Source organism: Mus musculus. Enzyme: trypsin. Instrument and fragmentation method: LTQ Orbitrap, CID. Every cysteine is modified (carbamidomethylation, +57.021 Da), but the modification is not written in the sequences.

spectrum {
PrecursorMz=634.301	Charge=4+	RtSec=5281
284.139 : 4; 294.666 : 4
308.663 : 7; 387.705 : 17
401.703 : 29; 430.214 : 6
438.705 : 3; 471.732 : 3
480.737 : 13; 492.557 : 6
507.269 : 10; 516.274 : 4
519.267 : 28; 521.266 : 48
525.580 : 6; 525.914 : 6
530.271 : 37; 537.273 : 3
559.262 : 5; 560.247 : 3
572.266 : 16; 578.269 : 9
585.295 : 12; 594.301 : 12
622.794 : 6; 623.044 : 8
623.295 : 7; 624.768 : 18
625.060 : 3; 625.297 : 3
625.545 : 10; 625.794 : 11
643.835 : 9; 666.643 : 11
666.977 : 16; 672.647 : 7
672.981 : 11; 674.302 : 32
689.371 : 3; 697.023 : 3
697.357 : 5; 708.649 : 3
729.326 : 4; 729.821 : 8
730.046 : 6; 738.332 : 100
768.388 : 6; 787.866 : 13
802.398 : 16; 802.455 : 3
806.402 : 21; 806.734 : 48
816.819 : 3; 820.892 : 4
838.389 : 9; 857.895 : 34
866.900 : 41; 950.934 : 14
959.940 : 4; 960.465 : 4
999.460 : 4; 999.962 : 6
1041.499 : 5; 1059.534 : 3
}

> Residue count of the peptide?
21 residues in total.

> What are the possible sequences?
ARQYPWGTVQVENEAHCDFVK
Assignment confidence: confident
Other contenders: -

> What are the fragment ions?
int(PW)	284.139
b5++	308.663
b6++	401.703
b7++	430.214
y7++	438.705
b8-H2O++	471.732
b8++	480.737
y12+++	492.557
b4	519.267
b9-H2O++	521.266
y13+++	525.580
y13+++ M+1	525.914
b9++	530.271
y14+++	559.262
y9++	560.247
y15+++	578.269
b10-H2O++	585.295
b10++	594.301
y10++	624.768
b11++	643.835
y17+++	672.647
y17+++ M+1	672.981
y11++	674.302
y12-H2O++	729.326
y12-NH3++	729.821
y12++	738.332
y13++	787.866
b6	802.398
b14-H2O++	820.892
y14++	838.389
y15-H2O++	857.895
y15++	866.900
y16-H2O++	950.934
y16++	959.940
b8	960.465
y17-H2O++	999.460
y17-NH3++	999.962
b9	1059.534

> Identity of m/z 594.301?
The peak at m/z 594.301 is b10++: the first 10 residues (ARQYPWGTVQ), charge 2+.

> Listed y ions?
y7, y9, y10, y11, y12, y13, y14, y15, y16 and y17.